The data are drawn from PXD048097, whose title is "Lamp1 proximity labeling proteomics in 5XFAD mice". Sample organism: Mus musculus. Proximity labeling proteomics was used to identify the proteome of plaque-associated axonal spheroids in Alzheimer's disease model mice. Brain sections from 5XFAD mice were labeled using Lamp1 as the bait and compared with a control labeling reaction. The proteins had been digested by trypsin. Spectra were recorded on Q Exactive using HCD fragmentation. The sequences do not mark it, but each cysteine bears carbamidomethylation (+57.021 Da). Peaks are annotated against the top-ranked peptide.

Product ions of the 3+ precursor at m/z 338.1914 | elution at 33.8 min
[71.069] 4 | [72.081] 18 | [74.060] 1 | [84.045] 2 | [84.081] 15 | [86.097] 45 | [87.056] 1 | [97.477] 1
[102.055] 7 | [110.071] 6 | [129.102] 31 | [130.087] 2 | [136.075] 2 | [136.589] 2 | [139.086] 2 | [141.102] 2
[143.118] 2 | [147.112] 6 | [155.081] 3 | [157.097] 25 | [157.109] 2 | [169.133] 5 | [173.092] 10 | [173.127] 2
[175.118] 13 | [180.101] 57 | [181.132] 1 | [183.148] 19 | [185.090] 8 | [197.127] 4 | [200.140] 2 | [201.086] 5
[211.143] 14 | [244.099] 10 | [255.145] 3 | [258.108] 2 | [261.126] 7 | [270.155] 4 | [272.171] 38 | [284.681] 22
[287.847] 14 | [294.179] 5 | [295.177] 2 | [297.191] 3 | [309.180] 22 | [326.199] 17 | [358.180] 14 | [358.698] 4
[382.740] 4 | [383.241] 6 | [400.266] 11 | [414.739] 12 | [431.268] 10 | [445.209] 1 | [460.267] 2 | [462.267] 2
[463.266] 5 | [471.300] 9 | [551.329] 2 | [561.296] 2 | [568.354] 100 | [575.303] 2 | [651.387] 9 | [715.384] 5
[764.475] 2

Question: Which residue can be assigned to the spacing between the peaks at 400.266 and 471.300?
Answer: Delta = 71.034; match: alanine (A) (residue mass 71.037).

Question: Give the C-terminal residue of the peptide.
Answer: Arginine, written R.

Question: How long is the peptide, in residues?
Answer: It contains 9 residues.

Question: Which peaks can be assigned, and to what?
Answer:
175.118  y1 +R
272.171  y2 +P
136.589  y2++
400.266  y3 +K
471.300  y4 +A
568.354  y5 +P
284.681  y5++
715.384  y6 +M(ox)
414.739  y7++ +L
463.266  y8++ +P
309.180  y8+++
185.090  b2 +SP
445.209  b4 +LM(ox)
157.109  y1-H2O
255.145  y2-NH3
383.241  y3-NH3
551.329  y5-NH3
651.387  y6-CH4SO
764.475  y7-CH4SO
382.740  y7-CH4SO++
431.268  y8-CH4SO++
157.097  a2
183.148  int PL-CO
200.140  int AK
211.143  int PL
261.126  int LM(ox)
297.191  int PAK
358.180  int PLM(ox)
84.081  immonium K-NH3
86.097  immonium L/I

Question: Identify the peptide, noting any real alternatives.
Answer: {"SPLM(ox)PAKPR": 0.99}